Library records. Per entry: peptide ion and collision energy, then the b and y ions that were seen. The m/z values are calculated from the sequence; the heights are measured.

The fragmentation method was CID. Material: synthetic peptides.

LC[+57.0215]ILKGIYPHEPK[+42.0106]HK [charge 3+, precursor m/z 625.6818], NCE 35
> 227.642=20 (y3(2+))
> 274.122=260 (b2)
> 276.169=20 (y4(2+))
> 284.172=50 (y2)
> 340.690=20 (y5(2+))
> 343.207=20 (b6(2+))
> 387.206=320 (b3)
> 399.749=50 (b7(2+))
> 409.219=150 (y6(2+))
> 454.277=20 (y3)
> 457.746=560 (y7(2+))
> 481.281=30 (b8(2+))
> 500.290=120 (b4)
> 529.807=130 (b9(2+))
> 539.277=180 (y8(2+))
> 551.330=640 (y4)
> 595.819=190 (y9(2+))
> 598.336=370 (b10(2+))
> 662.858=460 (b11(2+))
> 680.373=460 (y5)
> 685.407=40 (b6)
> 688.378=410 (y11(2+))
> 711.384=30 (b12(2+))
> 744.920=730 (y12(2+))
> 796.437=120 (b13(2+))
> 798.491=160 (b7)
> 801.462=1000 (y13(2+))
> 817.432=210 (y6)
> 864.966=640 (b14(2+))
> 881.477=140 (y14(2+))
> 914.484=240 (y7)
> 961.554=330 (b8)
> 1058.607=60 (b9)
> 1077.548=50 (y8)
> 1195.666=10 (b10)
> 1247.653=30 (y10)
> 1324.708=40 (b11)

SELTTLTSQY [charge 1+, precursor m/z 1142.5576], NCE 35
> 330.166=25 (b3)
> 397.172=38 (y3)
> 431.214=51 (b4)
> 498.219=114 (y4)
> 532.261=76 (b5)
> 611.304=240 (y5)
> 645.345=583 (b6)
> 712.351=228 (y6)
> 746.393=532 (b7)
> 813.399=177 (y7)
> 833.425=291 (b8)
> 926.483=354 (y8)
> 961.484=1000 (b9)

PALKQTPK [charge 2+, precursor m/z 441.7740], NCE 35
> 147.113=110 (y1)
> 169.097=620 (b2)
> 237.140=10 (y4(2+))
> 244.166=280 (y2)
> 269.671=10 (b5(2+))
> 282.181=280 (b3)
> 301.187=40 (y5(2+))
> 320.195=20 (b6(2+))
> 345.213=170 (y3)
> 357.729=350 (y6(2+))
> 368.721=60 (b7(2+))
> 393.248=690 (y7(2+))
> 410.276=240 (b4)
> 473.272=310 (y4)
> 538.335=110 (b5)
> 601.367=580 (y5)
> 639.382=310 (b6)
> 714.451=1000 (y6)
> 736.435=90 (b7)
> 785.488=290 (y7)

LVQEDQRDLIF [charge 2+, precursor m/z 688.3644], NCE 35
> 279.170=70 (y2)
> 341.218=30 (b3)
> 470.261=10 (b4)
> 492.741=90 (b8(2+))
> 549.283=750 (b9(2+))
> 582.288=150 (y9(2+))
> 585.288=20 (b5)
> 605.825=1000 (b10(2+))
> 663.382=20 (y5)
> 713.346=10 (b6)
> 791.441=30 (y6)
> 869.448=40 (b7)
> 906.468=30 (y7)
> 984.474=50 (b8)
> 1035.510=40 (y8)
> 1097.559=390 (b9)
> 1163.569=20 (y9)
> 1210.643=40 (b10)

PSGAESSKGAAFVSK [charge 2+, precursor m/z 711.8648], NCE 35
> 234.145=300 (y2)
> 242.114=80 (b3)
> 313.151=160 (b4)
> 333.213=230 (y3)
> 372.680=20 (b8(2+))
> 401.190=20 (b9(2+))
> 404.240=20 (y8(2+))
> 436.709=10 (b10(2+))
> 442.193=310 (b5)
> 447.756=20 (y9(2+))
> 472.228=30 (b11(2+))
> 480.282=270 (y4)
> 491.272=60 (y10(2+))
> 529.225=160 (b6)
> 545.762=70 (b12(2+))
> 551.319=260 (y5)
> 555.793=70 (y11(2+))
> 591.312=110 (y12(2+))
> 595.296=150 (b13(2+))
> 616.257=180 (b7)
> 619.822=980 (y13(2+))
> 622.356=150 (y6)
> 638.812=170 (b14(2+))
> 663.338=930 (y14(2+))
> 679.377=1000 (y7)
> 744.352=390 (b8)
> 801.374=80 (b9)
> 807.472=320 (y8)
> 872.411=290 (b10)
> 894.504=370 (y9)
> 943.448=260 (b11)
> 981.536=820 (y10)
> 1090.516=420 (b12)
> 1110.579=390 (y11)
> 1181.616=80 (y12)
> 1189.585=870 (b13)
> 1238.638=110 (y13)
> 1276.617=180 (b14)
> 1325.670=50 (y14)

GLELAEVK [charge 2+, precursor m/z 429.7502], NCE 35
> 147.113=50 (y1)
> 171.113=420 (b2)
> 246.181=150 (y2)
> 300.155=200 (b3)
> 344.697=100 (y6(2+))
> 375.224=120 (y3)
> 401.239=30 (y7(2+))
> 413.239=170 (b4)
> 446.261=340 (y4)
> 484.277=100 (b5)
> 559.345=480 (y5)
> 613.319=70 (b6)
> 688.388=1000 (y6)
> 712.388=90 (b7)

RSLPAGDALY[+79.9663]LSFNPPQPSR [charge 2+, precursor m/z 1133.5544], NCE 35
> 357.224=70 (b3)
> 359.204=20 (y3)
> 487.262=30 (y4)
> 525.314=60 (b5)
> 582.336=20 (b6)
> 584.315=60 (y5)
> 681.368=860 (y6)
> 697.363=620 (b7)
> 736.353=10 (b13(2+))
> 749.858=20 (y12(2+))
> 768.400=90 (b8)
> 785.377=20 (y13(2+))
> 795.411=150 (y7)
> 841.901=20 (b15(2+))
> 871.401=20 (y15(2+))
> 881.484=80 (b9)
> 890.427=10 (b16(2+))
> 906.919=20 (y16(2+))
> 942.479=90 (y8)
> 1011.988=100 (y18(2+))
> 1029.511=150 (y9)
> 1046.499=60 (b19(2+))
> 1055.504=60 (y19(2+))
> 1124.514=220 (b10)
> 1142.595=80 (y10)
> 1237.598=100 (b11)
> 1324.630=30 (b12)
> 1385.625=90 (y11)
> 1471.698=130 (b13)
> 1498.709=70 (y12)
> 1569.746=740 (y13)
> 1585.741=1000 (b14)
> 1741.795=80 (y15)
> 1812.832=40 (y16)
> 1907.905=140 (b17)
> 1909.884=280 (y17)

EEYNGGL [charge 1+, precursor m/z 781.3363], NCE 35
> 246.145=25 (y3)
> 259.092=38 (b2)
> 360.188=300 (y4)
> 422.156=100 (b3)
> 523.251=1000 (y5)
> 536.199=387 (b4)
> 593.220=500 (b5)
> 650.242=612 (b6)
> 652.294=12 (y6)

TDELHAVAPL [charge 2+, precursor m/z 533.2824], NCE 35
> 217.082=10 (b2)
> 229.155=520 (y2)
> 300.192=330 (y3)
> 419.209=10 (b8(2+))
> 467.735=170 (b9(2+))
> 596.267=10 (b5)
> 607.356=20 (y6)
> 667.305=20 (b6)
> 720.440=20 (y7)
> 766.373=520 (b7)
> 837.410=1000 (b8)
> 849.483=40 (y8)

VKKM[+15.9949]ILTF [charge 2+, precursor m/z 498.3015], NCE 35
> 166.086=240 (y1)
> 228.171=160 (b2)
> 267.134=570 (y2)
> 356.266=50 (b3)
> 365.238=80 (b6(2+))
> 380.218=80 (y3)
> 384.720=150 (y6(2+))
> 415.762=1000 (b7(2+))
> 448.767=420 (y7(2+))
> 493.302=20 (y4)
> 503.301=30 (b4)
> 616.385=220 (b5)
> 640.337=50 (y5)
> 729.469=650 (b6)
> 768.432=550 (y6)
> 830.517=190 (b7)
> 896.527=20 (y7)

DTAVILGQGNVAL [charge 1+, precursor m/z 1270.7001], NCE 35
> 500.271=10 (b5)
> 601.330=20 (y6)
> 613.356=30 (b6)
> 658.352=100 (y7)
> 670.377=20 (b7)
> 771.436=90 (y8)
> 798.436=50 (b8)
> 855.457=40 (b9)
> 884.520=60 (y9)
> 969.500=70 (b10)
> 983.588=10 (y10)
> 1068.568=1000 (b11)
> 1139.605=460 (b12)
> 1155.673=10 (y12)

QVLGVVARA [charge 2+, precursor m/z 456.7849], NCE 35
> 228.134=180 (b2)
> 258.169=20 (y5(2+))
> 286.679=30 (y6(2+))
> 317.193=250 (y3)
> 341.218=140 (b3)
> 343.221=340 (y7(2+))
> 392.756=20 (y8(2+))
> 398.240=100 (b4)
> 412.261=350 (b8(2+))
> 416.262=1000 (y4)
> 497.308=80 (b5)
> 515.330=100 (y5)
> 572.352=490 (y6)
> 596.377=40 (b6)
> 685.436=330 (y7)

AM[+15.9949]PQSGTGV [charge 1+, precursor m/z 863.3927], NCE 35
> 444.191=30 (b4)
> 531.223=30 (b5)
> 588.245=30 (b6)
> 645.320=1000 (y7)
> 689.292=70 (b7)
> 746.314=20 (b8)